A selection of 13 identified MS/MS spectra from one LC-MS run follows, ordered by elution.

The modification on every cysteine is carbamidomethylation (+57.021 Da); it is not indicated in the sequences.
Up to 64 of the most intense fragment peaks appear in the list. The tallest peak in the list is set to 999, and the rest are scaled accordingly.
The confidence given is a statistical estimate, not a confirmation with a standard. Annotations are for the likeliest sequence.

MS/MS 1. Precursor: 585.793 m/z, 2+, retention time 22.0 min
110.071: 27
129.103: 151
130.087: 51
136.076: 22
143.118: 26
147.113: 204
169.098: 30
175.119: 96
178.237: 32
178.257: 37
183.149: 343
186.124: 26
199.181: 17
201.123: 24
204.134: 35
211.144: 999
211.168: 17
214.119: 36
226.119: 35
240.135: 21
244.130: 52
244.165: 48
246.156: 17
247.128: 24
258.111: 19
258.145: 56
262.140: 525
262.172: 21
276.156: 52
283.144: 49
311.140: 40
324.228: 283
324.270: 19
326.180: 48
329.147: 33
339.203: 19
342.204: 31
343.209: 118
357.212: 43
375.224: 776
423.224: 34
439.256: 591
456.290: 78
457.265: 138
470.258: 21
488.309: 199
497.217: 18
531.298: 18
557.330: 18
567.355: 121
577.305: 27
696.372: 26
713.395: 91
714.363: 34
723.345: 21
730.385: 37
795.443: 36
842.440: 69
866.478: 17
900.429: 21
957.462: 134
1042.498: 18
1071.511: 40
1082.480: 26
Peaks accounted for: 175.119 = y1 +R | 246.156 = y2 +A | 343.209 = y3 +P | 456.290 = y4 +L | 713.395 = y6 +QE | 842.440 = y7 +E | 957.462 = y8 +D | 1071.511 = y9 +N | 214.119 = b2 +VN | 329.147 = b3 +D | 326.180 = y3-NH3 | 696.372 = y6-NH3 | 311.140 = b3-H2O | 186.124 = a2
Assignment: VNDEQELPAR
Confidence: strong
Other contenders: none in contention

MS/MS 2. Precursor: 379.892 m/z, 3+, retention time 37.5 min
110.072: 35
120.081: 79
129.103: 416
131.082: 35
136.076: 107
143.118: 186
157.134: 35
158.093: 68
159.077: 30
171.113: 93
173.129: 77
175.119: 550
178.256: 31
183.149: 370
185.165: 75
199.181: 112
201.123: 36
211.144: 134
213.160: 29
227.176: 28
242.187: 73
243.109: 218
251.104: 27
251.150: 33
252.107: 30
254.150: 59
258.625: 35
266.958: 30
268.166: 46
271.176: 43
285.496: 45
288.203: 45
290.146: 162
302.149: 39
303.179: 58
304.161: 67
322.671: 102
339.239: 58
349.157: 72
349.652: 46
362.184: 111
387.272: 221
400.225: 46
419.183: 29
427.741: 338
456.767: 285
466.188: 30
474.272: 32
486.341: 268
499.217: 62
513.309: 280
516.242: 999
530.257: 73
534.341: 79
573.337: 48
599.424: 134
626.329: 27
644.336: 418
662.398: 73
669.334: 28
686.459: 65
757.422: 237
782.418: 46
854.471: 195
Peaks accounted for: 175.119 = y1 +R | 290.146 = y2 +D | 516.242 = y4 +PE | 258.625 = y4++ | 644.336 = y5 +K | 322.671 = y5++ | 757.422 = y6 +L | 854.471 = y7 +P | 427.741 = y7++ | 285.496 = y7+++ | 171.113 = b2 +LG | 158.093 = y1-NH3 | 499.217 = y4-NH3 | 626.329 = y5-H2O | 143.118 = a2 | 183.149 = int(LP-CO) | 211.144 = int(LP) | 242.187 = int(LK) | 268.166 = int(GLP) | 339.239 = int(PLK)
Assignment: LGLPLKPEDR
Confidence: very strong
Other contenders: none in contention

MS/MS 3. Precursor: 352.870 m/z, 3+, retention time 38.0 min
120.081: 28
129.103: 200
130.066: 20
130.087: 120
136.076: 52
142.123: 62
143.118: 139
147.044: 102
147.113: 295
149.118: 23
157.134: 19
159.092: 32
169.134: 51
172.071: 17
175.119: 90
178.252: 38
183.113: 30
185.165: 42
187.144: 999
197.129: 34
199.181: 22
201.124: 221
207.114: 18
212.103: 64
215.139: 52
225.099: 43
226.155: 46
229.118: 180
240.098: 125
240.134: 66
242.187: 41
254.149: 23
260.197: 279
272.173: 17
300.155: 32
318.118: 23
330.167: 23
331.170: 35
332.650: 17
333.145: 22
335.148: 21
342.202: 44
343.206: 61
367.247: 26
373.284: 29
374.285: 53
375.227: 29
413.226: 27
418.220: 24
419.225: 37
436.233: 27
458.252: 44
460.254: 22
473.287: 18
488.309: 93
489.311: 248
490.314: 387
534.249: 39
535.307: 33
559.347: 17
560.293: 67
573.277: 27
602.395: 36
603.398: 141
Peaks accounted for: 175.119 = y1 +R | 413.226 = y3 +HT | 207.114 = y3++ | 560.293 = y4 +F | 185.165 = a2 | 120.081 = imm. F
Assignment: VLNGIFHTR
Confidence: strong
Other contenders: none in contention

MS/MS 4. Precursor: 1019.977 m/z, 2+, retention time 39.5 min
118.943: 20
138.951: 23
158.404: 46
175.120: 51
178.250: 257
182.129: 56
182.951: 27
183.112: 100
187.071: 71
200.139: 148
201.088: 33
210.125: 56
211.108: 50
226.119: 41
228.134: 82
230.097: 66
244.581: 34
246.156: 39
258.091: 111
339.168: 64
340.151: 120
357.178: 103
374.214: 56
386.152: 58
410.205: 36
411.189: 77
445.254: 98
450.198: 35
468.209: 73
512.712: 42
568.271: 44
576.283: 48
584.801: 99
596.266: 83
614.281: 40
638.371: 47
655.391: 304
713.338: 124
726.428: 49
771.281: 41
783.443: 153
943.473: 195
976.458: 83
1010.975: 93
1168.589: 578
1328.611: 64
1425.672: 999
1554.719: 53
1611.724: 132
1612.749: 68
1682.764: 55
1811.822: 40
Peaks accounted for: 175.120 = y1 +R | 246.156 = y2 +A | 374.214 = y3 +Q | 445.254 = y4 +A | 655.391 = y6 +PL | 726.428 = y7 +A | 783.443 = y8 +G | 943.473 = y9 +C | 1168.589 = y11 +PQ | 584.801 = y11++ | 1328.611 = y12 +C | 1425.672 = y13 +P | 713.338 = y13++ | 1554.719 = y14 +E | 1611.724 = y15 +G | 1682.764 = y16 +A | 1811.822 = y17 +E | 228.134 = b2 +QV | 357.178 = b3 +E | 614.281 = b6 +AGE | 638.371 = y6-NH3 | 576.283 = y11-NH3++ | 210.125 = b2-H2O | 211.108 = b2-NH3 | 339.168 = b3-H2O | 340.151 = b3-NH3 | 410.205 = b4-H2O | 411.189 = b4-NH3 | 468.209 = b5-NH3 | 596.266 = b6-H2O | 200.139 = a2 | 1010.975 = precursor-H2O++ | 187.071 = int(GE) | 201.088 = int(EA) | 226.119 = int(PQ) | 230.097 = int(PC-CO) | 258.091 = int(PC) | 386.152 = int(CPQ)
Assignment: QVEAGEPCPQCGAPLAQAR
Confidence: very strong
Other contenders: none in contention

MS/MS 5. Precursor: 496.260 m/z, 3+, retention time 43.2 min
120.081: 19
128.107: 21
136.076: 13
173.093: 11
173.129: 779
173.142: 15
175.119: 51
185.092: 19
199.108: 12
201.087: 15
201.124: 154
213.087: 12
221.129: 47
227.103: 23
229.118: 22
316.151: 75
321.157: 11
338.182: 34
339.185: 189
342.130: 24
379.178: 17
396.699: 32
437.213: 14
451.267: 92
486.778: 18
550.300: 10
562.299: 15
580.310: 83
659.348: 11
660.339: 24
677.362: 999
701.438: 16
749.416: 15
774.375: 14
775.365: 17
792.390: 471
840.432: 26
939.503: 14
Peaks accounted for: 175.119 = y1 +R | 840.432 = y7 | 939.503 = y8 +V | 221.129 = a2 | 120.081 = imm. F
Assignment: TFAEVVGQEHITR
Confidence: strong
Other contenders: none in contention
Likely interfering peptide: SIDPELYR (2+), giving 201.124 = b2 | 316.151 = b3 | 338.182 = y2 | 451.267 = y3 | 580.310 = y4 | 677.362 = y5 | 792.390 = y6

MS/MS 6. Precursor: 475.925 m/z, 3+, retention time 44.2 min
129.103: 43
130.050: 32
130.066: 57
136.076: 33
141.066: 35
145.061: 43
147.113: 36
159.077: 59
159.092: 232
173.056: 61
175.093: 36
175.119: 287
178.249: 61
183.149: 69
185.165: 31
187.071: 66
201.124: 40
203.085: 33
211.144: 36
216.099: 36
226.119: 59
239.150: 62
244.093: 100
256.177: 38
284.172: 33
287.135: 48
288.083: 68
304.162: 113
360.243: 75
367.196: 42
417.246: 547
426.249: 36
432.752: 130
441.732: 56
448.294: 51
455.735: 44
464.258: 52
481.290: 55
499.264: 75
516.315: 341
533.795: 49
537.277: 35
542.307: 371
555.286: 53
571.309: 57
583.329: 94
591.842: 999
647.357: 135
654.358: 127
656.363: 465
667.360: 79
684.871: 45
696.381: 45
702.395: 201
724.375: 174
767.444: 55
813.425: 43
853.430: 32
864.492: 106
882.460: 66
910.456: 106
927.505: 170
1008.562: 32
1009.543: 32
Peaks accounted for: 175.119 = y1 +R | 304.162 = y2 +E | 417.246 = y3 +I | 516.315 = y4 +V | 702.395 = y5 +W | 927.505 = y7 +PQ | 464.258 = y7++ | 542.307 = y8++ +R | 591.842 = y9++ +V | 656.363 = y10++ +E | 684.871 = y11++ +G | 244.093 = b3 +GGE | 499.264 = b5 +VR | 724.375 = b7 +PQ | 910.456 = b8 +W | 455.735 = b8++ | 287.135 = y2-NH3 | 813.425 = y6-NH3 | 533.795 = y8-NH3++ | 583.329 = y9-NH3++ | 647.357 = y10-H2O++ | 216.099 = a3 | 696.381 = a7 | 882.460 = a8 | 159.077 = int(GE-CO) | 187.071 = int(GE) | 226.119 = int(PQ) | 256.177 = int(VR) | 481.290 = int(VRPQ) | 159.092 = imm. W
Assignment: GGEVRPQWVIER
Confidence: very strong
Other contenders: none in contention

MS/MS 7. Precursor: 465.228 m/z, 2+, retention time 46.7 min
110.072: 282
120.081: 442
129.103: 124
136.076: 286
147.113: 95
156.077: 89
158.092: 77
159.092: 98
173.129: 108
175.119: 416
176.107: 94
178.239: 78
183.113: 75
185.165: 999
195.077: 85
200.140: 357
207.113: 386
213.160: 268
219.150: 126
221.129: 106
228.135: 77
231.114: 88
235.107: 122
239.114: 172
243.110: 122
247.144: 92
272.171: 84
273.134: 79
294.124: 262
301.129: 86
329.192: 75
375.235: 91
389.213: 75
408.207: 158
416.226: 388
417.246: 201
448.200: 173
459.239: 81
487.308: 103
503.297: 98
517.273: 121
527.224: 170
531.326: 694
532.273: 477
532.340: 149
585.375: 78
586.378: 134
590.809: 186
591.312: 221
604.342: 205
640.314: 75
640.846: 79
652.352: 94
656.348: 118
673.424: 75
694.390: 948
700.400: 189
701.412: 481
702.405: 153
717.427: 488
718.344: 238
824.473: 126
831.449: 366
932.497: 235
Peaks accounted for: 175.119 = y1 +R | 417.246 = y3 +LE | 532.273 = y4 +D | 408.207 = y6++ +PW | 158.092 = y1-NH3 | 195.077 = b2-NH3 | 159.092 = imm. W
Assignment: NPWDLER
Confidence: strong
Other contenders: none in contention
Likely interfering peptide: IVFTTHYGVVTR (3+), giving 213.160 = b2 | 375.235 = y3 | 531.326 = y5 | 694.390 = y6 | 831.449 = y7 | 932.497 = y8

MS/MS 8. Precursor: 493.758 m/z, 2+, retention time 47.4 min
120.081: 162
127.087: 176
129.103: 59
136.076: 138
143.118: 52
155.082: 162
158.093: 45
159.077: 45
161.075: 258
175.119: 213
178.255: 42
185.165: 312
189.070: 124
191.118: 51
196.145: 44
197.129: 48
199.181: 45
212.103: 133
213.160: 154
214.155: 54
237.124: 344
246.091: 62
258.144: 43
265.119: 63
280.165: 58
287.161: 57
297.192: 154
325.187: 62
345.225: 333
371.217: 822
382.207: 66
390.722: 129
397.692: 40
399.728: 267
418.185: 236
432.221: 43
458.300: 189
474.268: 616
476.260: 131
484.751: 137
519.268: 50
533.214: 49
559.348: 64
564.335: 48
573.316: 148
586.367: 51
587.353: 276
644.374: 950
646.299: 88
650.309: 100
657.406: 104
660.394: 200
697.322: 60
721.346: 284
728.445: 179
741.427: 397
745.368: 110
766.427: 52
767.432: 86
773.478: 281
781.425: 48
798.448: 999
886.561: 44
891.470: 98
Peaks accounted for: 175.119 = y1 +R | 345.225 = y3 +GL | 474.268 = y4 +E | 587.353 = y5 +L | 644.374 = y6 +G | 741.427 = y7 +P | 371.217 = y7++ | 798.448 = y8 +G | 399.728 = y8++ | 189.070 = b2 +GM | 246.091 = b3 +G | 158.093 = y1-NH3 | 781.425 = y8-NH3 | 390.722 = y8-H2O++ | 161.075 = a2 | 484.751 = precursor-H2O++ | 127.087 = int(GP-CO) | 155.082 = int(GP) | 212.103 = int(GPG) | 325.187 = int(GPGL)
Assignment: GMGPGLEGLR
Confidence: very strong
Other contenders: none in contention
Likely interfering peptide: VLITTPTIK (2+), giving 213.160 = b2 | 458.300 = y4 | 559.348 = y5 | 660.394 = y6 | 773.478 = y7 | 886.561 = y8

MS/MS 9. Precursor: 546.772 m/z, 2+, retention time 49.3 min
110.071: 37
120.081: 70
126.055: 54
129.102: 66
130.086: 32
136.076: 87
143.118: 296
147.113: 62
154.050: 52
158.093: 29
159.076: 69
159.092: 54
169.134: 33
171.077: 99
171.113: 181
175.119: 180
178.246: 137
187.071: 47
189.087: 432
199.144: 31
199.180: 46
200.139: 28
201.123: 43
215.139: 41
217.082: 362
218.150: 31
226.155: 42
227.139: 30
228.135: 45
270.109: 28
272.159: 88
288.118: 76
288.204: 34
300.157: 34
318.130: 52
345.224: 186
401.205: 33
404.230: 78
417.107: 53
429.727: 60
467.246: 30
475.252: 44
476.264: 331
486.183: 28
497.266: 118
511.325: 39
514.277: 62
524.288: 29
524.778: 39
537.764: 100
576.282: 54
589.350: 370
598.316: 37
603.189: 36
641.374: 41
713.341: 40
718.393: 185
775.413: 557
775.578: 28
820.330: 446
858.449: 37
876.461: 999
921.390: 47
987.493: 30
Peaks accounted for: 175.119 = y1 +R | 288.204 = y2 +L | 345.224 = y3 +G | 476.264 = y4 +M | 589.350 = y5 +L | 718.393 = y6 +E | 775.413 = y7 +G | 876.461 = y8 +T | 217.082 = b2 +SE | 318.130 = b3 +T | 158.093 = y1-NH3 | 858.449 = y8-H2O | 429.727 = y8-H2O++ | 987.493 = y9-H2O | 486.183 = b5-H2O | 189.087 = a2 | 537.764 = precursor-H2O++ | 143.118 = int(GL-CO) | 159.076 = int(TG) | 171.113 = int(GL) | 187.071 = int(GE) | 270.109 = int(ETG-H2O) | 288.118 = int(ETG) | 300.157 = int(GEL) | 401.205 = int(TGEL)
Assignment: SETGELMGLR
Confidence: very strong
Other contenders: none in contention

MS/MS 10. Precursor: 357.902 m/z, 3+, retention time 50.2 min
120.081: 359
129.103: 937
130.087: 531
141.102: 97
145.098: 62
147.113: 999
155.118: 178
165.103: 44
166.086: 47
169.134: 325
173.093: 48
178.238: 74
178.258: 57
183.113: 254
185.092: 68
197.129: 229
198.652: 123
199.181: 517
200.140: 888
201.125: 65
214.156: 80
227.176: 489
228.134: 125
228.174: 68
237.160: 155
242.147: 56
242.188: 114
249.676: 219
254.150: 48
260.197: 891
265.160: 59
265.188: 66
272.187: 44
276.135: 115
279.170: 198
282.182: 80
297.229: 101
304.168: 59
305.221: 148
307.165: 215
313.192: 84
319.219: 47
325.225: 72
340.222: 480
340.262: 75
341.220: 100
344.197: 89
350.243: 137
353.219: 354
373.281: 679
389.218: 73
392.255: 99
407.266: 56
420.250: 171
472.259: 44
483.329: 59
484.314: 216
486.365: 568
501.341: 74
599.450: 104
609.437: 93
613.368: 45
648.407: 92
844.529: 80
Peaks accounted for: 147.113 = y1 +K | 260.197 = y2 +L | 373.281 = y3 +L | 501.341 = y4 +Q | 648.407 = y5 +F | 844.529 = y7 +PV | 282.182 = y7+++ | 228.174 = b2 +VK | 325.225 = b3 +P | 129.103 = y1-H2O | 130.087 = y1-NH3 | 242.188 = y2-H2O | 483.329 = y4-H2O | 484.314 = y4-NH3 | 407.266 = b4-NH3 | 297.229 = a3 | 344.197 = int(PVF) | 389.218 = int(FQL) | 472.259 = int(PVFQ) | 120.081 = imm. F
Assignment: VKPVFQLLK
Confidence: very strong
Other contenders: none in contention

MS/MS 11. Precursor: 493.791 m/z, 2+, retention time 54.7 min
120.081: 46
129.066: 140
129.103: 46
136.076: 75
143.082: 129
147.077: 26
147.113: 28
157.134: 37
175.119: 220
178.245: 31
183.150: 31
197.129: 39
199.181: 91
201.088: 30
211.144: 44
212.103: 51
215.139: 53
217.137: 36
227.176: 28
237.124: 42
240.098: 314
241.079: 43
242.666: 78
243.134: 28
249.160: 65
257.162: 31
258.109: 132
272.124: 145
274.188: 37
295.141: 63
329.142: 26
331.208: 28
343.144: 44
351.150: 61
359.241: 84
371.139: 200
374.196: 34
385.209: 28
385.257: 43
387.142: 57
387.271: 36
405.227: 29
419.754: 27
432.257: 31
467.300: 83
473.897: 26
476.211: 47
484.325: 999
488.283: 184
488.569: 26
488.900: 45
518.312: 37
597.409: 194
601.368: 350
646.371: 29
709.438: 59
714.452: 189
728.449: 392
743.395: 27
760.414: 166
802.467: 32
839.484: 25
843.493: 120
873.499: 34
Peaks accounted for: 175.119 = y1 +R | 274.188 = y2 +V | 405.227 = y3 +M | 518.312 = y4 +L | 646.371 = y5 +Q | 760.414 = y6 +N | 873.499 = y7 +L | 227.176 = b2 +LL | 257.162 = y2-NH3 | 743.395 = y6-NH3 | 199.181 = a2
Assignment: LLNQLMVR
Confidence: strong
Other contenders: none in contention
Likely interfering peptide: EQMLPLVR (2+), giving 258.109 = b2 | 387.271 = y3 | 484.325 = y4 | 597.409 = y5 | 728.449 = y6

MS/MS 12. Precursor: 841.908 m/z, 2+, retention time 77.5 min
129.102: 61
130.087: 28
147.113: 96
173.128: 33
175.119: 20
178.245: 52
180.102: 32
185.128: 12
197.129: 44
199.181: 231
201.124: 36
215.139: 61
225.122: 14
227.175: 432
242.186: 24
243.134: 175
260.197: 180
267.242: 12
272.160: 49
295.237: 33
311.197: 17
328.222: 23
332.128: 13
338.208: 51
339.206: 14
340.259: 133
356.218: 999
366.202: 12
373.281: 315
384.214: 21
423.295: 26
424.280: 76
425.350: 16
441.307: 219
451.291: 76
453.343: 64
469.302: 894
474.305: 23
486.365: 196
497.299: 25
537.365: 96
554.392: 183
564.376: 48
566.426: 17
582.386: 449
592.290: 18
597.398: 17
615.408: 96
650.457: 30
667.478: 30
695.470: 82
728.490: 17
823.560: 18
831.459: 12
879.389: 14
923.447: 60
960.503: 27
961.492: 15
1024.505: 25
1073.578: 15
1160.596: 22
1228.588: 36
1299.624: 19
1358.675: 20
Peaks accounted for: 175.119 = y1 +R | 474.305 = y4 +LSV | 831.459 = y7 +ELD | 960.503 = y8 +E | 1073.578 = y9 +I | 1358.675 = y12-CH4SO | 197.129 = b2-CH4SO
Assignment: LM(ox)DM(ox)SIEELDLSVR
Confidence: strong
Other contenders: none in contention

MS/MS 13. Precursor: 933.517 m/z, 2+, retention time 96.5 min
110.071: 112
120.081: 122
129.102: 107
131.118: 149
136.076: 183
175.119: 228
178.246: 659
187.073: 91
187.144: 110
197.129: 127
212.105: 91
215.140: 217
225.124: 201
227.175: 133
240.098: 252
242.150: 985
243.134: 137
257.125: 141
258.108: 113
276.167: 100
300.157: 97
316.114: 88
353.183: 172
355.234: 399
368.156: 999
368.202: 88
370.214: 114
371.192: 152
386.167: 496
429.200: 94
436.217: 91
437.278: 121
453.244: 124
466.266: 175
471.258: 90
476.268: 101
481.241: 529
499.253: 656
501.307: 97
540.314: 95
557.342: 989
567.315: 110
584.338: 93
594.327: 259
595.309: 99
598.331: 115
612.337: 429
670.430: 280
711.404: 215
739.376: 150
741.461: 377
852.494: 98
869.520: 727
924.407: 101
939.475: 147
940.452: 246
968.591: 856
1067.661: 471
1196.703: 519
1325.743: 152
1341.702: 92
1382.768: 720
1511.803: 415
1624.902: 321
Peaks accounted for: 175.119 = y1 +R | 276.167 = y2 +T | 557.342 = y5 +PAL | 670.430 = y6 +L | 741.461 = y7 +A | 869.520 = y8 +Q | 968.591 = y9 +V | 1067.661 = y10 +V | 1196.703 = y11 +E | 1325.743 = y12 +E | 1382.768 = y13 +G | 1511.803 = y14 +E | 1624.902 = y15 +L | 242.150 = b2 +LQ | 355.234 = b3 +L | 540.314 = y5-NH3 | 852.494 = y8-NH3 | 225.124 = b2-NH3 | 466.266 = b4-H2O | 187.073 = int(EG) | 187.144 = int(LT-CO) | 197.129 = int(LT-H2O) | 215.140 = int(LT) | 243.134 = int(LE) | 300.157 = int(LEG) | 316.114 = int(EGE) | 353.183 = int(QLE-H2O) | 371.192 = int(QLE) | 429.200 = int(LEGE)
Assignment: LQLEGEEVVQALPALTR
Confidence: very strong
Other contenders: none in contention

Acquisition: Taxonomy: Moorella thermoacetica ATCC 39073. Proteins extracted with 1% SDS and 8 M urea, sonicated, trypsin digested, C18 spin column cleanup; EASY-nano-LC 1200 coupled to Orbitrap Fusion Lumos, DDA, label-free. The sample: strain: ATCC 39073. The protease used was trypsin. Acquisition: HCD on Orbitrap Fusion Lumos.